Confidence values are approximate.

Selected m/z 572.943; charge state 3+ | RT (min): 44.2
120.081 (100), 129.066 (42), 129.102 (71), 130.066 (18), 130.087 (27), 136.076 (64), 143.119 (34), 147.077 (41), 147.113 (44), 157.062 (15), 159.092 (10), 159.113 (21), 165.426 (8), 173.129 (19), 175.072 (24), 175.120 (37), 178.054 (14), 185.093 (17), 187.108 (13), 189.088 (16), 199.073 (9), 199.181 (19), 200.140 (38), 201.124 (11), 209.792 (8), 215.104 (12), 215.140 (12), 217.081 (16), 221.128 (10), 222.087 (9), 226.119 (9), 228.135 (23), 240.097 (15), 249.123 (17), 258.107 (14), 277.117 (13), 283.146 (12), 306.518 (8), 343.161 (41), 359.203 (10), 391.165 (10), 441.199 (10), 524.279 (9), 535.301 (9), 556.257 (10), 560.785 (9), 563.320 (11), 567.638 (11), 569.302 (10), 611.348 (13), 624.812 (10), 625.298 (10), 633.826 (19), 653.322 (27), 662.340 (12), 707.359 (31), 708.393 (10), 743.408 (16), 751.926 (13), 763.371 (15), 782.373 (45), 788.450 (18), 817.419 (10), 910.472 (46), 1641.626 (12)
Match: SSEFENIKEEYSVR
Estimated probability: 99%
Alternatives: none close
PTMs: none
Molecular formula: C74H113N19O28
Matched intensity: 38%
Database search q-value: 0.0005
Protein match: Protein disulfide-isomerase A5 (PDIA5, Q14554)
Species: Homo sapiens
What each peak is: imm(F) at 120.081, imm(Y) at 136.076, a2 at 147.077, b2-H2O at 157.062, b2 at 175.072, y1 at 175.120, int. FEN at 391.165, y4 at 524.279, y9-NH3++ at 560.785, y9++ at 569.302, y10-H2O++ at 624.812, y10++ at 633.826, y5 at 653.322, y11++ at 707.359, y12-NH3++ at 763.371, y6 at 782.373, y7 at 910.472

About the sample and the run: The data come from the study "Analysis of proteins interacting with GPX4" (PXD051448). organism=Homo sapiens. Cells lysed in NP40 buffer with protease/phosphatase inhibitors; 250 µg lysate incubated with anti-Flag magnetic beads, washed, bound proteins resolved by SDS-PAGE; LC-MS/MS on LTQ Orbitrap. Recorded for this sample: strain: A375; material: cell lysate; genotype: empty vector; extract: anti-Flag immunoprecipitation. The peptides come from proteins digested with trypsin. The peptide ions were fragmented by HCD; the mass spectrometer was LTQ Orbitrap.